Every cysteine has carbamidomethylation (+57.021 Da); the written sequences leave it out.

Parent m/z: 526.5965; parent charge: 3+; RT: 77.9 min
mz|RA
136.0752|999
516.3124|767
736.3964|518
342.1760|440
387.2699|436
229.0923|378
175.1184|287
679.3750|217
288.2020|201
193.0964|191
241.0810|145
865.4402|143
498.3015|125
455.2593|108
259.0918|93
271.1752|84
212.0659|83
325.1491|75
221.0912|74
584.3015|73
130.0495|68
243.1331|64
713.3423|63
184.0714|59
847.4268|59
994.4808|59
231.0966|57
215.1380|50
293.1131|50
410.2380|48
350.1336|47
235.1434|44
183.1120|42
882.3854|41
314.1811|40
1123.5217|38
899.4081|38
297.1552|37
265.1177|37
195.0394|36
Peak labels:
m/z 136.0752: immonium Y
m/z 516.3124: y4+
m/z 736.3964: y6+
m/z 342.1760: b3+
m/z 387.2699: y3+
m/z 229.0923: b2+
m/z 175.1184: y1+
m/z 679.3750: y5+
m/z 288.2020: y2+
m/z 193.0964: int. GY-CO
m/z 241.0810: int. EE-H2O
m/z 865.4402: y7+
m/z 498.3015: y4-H2O+
m/z 455.2593: b4+
m/z 259.0918: int. EE
m/z 271.1752: y2-NH3+
m/z 212.0659: b2-NH3+
m/z 325.1491: b3-NH3+
m/z 221.0912: int. GY
m/z 584.3015: b5+
m/z 243.1331: int. LE
m/z 713.3423: b6+
m/z 847.4268: y7-H2O+
m/z 994.4808: y8+
m/z 231.0966: int. EE-CO
m/z 215.1380: int. LE-CO
m/z 293.1131: int. YE
m/z 350.1336: int. EGY
m/z 882.3854: b8-NH3+
m/z 314.1811: a3+
m/z 1123.5217: y9+
m/z 899.4081: b8+
m/z 265.1177: int. YE-CO
Interpretation: NNLLEEEGYEVLR
Probability correct: 99%
Other possibilities: nothing close
Mods: none
Formula: C68H108N18O25
Mass error: -3.6 ppm
Matched intensity: 95%
Backbone bonds with an ion: 11 of 12
Taxon: Nitrososphaera viennensis
Measured neutral mass: 1576.768 Da

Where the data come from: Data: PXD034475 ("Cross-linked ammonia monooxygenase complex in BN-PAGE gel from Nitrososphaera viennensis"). Sample origin: Nitrososphaera viennensis EN76. Membranes from ultracentrifugation, DDM extraction, BN-PAGE; AMO band cut and cross-linked in-gel with DSSO, trypsin digestion; nano-LC (UltiMate 3000 RSLC) on Q Exactive HF-X, with or without FAIMS at CV -40/-55/-70 V. The sample: strain: EN76; material: membrane protein complex (ammonia monooxygenase band); treatment: DSSO cross-linking; medium: freshwater medium with ammonium chloride and pyruvate, continuous culture; extract: DDM membrane extract, BN-PAGE band 7. Protease used: trypsin. Frag. method: HCD.